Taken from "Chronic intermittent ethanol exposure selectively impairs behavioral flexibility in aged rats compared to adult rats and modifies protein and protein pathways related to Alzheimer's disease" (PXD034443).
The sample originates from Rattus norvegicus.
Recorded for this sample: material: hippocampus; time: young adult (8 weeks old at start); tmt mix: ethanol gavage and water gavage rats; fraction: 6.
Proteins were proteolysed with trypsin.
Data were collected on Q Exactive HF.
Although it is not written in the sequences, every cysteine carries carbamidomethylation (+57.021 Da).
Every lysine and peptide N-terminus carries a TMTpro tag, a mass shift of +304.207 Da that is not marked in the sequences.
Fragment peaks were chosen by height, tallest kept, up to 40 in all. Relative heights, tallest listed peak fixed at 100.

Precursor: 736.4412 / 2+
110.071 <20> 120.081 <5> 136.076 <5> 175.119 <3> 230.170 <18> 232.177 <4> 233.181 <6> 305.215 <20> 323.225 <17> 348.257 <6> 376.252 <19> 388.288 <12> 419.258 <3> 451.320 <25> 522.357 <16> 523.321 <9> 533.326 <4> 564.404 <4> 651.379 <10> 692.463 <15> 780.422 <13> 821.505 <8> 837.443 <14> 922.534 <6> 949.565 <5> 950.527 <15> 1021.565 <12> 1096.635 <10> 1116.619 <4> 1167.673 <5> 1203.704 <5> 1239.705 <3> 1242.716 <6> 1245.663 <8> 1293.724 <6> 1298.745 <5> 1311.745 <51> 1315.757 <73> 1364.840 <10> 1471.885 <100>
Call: AFQEGIAK (confidence 0.99)
Modified residues: only the fixed ones
Calculated mass: 1470.8692 Da
Matched intensity: 53%
Bonds covered: 7 of 7
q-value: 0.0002
Protein: Tyrosine-protein kinase BAZ1B (Baz1b, A6J0E2)
Position in protein: 884-891
Taxon: Rattus norvegicus
Precursor neutral mass: 1470.868 Da
Stretches of unproven order: none
Assigned peaks: 120.081 immonium F; 305.215 intact tag; 348.257 a1; 376.252 b1; 451.320 y1; 522.357 y2; 523.321 b2; 651.379 b3; 692.463 y4; 780.422 b4; 821.505 y5; 837.443 b5; 922.534 a6; 949.565 y6; 950.527 b6; 1021.565 b7; 1096.635 y7; 1471.885 p